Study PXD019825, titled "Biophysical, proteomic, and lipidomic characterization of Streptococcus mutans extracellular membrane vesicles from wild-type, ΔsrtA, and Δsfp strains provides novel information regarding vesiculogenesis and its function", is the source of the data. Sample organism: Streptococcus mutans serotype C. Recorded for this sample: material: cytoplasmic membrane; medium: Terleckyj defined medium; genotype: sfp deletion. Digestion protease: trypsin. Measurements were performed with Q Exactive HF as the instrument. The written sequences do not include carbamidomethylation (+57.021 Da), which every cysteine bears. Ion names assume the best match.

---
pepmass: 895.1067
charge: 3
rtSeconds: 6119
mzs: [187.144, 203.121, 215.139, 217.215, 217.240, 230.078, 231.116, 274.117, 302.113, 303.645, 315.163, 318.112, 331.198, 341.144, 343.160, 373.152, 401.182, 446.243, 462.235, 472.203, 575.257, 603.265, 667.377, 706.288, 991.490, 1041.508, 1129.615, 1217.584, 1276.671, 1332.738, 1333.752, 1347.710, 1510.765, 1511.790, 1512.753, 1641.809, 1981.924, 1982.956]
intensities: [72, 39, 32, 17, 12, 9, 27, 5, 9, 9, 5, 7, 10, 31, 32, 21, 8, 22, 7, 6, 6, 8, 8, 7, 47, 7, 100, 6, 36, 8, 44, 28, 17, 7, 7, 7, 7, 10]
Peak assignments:
ion	m/z
y10	1129.615
y11 +F	1276.671
y12 +A	1347.710
y13 +Y	1510.765
y14 +M	1641.809
y17 +PDQ	1981.924
y17++	991.490
b2 +VM	231.116
b5 +ADW	603.265
a2	203.121
a5	575.257
int. DW-CO	274.117
int. DW	302.113
int. PDQ	341.144
Call: VMADWVPDQMYAFPEKEVVTATR (90%)
Precursor mass error: +6.0 ppm | Bonds covered: 8 of 22 | Species: Streptococcus mutans | Neutral mass: 2682.298 Da